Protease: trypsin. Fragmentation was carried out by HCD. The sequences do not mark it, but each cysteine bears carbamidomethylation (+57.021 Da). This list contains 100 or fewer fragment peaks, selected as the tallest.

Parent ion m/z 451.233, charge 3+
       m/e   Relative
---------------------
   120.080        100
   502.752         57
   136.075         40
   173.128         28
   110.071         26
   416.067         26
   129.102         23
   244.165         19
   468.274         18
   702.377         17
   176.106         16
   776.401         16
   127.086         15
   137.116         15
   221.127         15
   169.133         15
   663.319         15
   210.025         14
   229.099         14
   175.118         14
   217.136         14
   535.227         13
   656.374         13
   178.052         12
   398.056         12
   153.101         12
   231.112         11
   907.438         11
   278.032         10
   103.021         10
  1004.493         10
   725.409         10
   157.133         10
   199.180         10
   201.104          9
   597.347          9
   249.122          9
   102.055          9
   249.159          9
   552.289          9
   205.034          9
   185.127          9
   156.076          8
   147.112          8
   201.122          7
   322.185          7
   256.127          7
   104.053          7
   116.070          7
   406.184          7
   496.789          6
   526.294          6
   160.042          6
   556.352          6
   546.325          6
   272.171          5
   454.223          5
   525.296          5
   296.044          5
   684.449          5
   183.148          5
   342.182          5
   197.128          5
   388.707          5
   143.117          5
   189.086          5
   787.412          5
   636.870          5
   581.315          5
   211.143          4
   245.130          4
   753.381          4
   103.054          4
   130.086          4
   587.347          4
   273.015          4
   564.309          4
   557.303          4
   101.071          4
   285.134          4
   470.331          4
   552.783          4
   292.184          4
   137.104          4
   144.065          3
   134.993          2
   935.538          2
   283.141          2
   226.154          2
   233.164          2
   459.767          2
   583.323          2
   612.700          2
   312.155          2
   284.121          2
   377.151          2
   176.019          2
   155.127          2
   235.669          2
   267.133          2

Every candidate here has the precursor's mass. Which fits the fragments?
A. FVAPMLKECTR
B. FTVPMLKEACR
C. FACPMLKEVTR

Best fit: B
In terms of matched b and y ions, the counts are 1 for A, 12 for B and 1 for C.

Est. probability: 99%
Fragment matches:
- 102.06: immonium E
- 104.05: immonium M
- 120.08: immonium F
- 175.12: y(1)
- 221.13: a(2)
- 231.11: b(2)-H2O
- 249.12: b(2)
- 342.18: internal PML
- 388.71: y(6)(2+)
- 406.18: y(3)
- 454.22: y(7)(2+)
- 502.75: y(8)(2+)
- 535.23: y(4)
- 552.29: y(9)(2+)
- 663.32: y(5)
- 776.40: y(6)
- 907.44: y(7)
- 1004.49: y(8)